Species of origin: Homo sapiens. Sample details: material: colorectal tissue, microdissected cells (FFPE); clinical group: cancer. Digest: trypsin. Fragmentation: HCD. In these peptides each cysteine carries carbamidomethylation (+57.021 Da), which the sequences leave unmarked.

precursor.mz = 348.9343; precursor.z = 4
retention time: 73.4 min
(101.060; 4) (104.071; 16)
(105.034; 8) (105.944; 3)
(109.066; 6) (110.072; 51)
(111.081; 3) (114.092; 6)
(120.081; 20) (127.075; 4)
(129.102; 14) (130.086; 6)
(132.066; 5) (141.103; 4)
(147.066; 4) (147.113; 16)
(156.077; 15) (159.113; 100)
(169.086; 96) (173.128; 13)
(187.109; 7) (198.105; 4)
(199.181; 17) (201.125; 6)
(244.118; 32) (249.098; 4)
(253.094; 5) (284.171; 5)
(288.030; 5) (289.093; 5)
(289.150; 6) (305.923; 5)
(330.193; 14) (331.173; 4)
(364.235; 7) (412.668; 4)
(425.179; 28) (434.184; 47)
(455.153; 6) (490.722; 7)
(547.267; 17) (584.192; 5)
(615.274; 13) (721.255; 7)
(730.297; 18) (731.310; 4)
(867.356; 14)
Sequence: LSVLIHN(deam)SDEHK, 0.99
Elemental formula: C60H97N17O21
Calculated mass: 1391.7045 Da
Error: +2.6 ppm
Matched intensity: 39%
Source protein: Structural maintenance of chromosomes protein 4 (SMC4, Q9NTJ3)
Location: 142-153
Order not shown by the fragments: L1-S2, S8-E10
Peak labels:
110.07,immonium H
129.10,y1-H2O
130.09,y1-NH3
147.11,y1
173.13,a2
198.11,y3-H2O++
201.13,b2
284.17,y2
364.24,int LIH
425.18,y7-H2O++
434.18,y7++
455.15,int HN(deam)SD
490.72,y8++
547.27,y9++
615.27,y5
730.30,y6
867.36,y7